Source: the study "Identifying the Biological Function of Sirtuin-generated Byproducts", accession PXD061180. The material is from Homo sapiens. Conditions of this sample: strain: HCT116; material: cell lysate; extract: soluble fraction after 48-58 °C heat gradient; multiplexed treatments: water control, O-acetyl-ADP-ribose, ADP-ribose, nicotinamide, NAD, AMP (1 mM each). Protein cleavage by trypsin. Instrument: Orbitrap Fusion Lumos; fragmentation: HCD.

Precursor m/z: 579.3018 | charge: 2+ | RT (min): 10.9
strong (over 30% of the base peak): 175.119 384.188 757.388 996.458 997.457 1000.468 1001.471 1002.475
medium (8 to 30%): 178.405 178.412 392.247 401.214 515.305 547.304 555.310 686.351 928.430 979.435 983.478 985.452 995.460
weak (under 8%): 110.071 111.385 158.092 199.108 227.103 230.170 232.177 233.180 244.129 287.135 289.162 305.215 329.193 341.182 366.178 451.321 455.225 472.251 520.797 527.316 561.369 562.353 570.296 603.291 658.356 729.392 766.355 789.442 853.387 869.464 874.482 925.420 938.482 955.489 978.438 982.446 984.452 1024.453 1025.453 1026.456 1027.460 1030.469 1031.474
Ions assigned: 175.119 is y1 +R | 401.214 is y3 +PE | 472.251 is y4 +A | 603.291 is y5 +M | 766.355 is y6 +Y | 392.247 is b1 +[TMTpro]-S | 555.310 is b2 +Y | 686.351 is b3 +M | 757.388 is b4 +A | 983.478 is b6 +PE | 158.092 is y1-NH3 | 287.135 is y2-NH3 | 384.188 is y3-NH3 | 455.225 is y4-NH3 | 527.316 is a2 | 658.356 is a3 | 729.392 is a4 | 955.489 is a6 | 570.296 is precursor-H2O++ | 305.215 is cleaved tag
Best match: [TMTpro]-SYMAPER
Probability: 99%
Formula: C44[13C]7H81N11[15N]2O15S; Precursor error: +1.7 ppm; Taxon: Homo sapiens; Measured neutral mass: 1156.589 Da; Order not shown by the fragments: P5-E6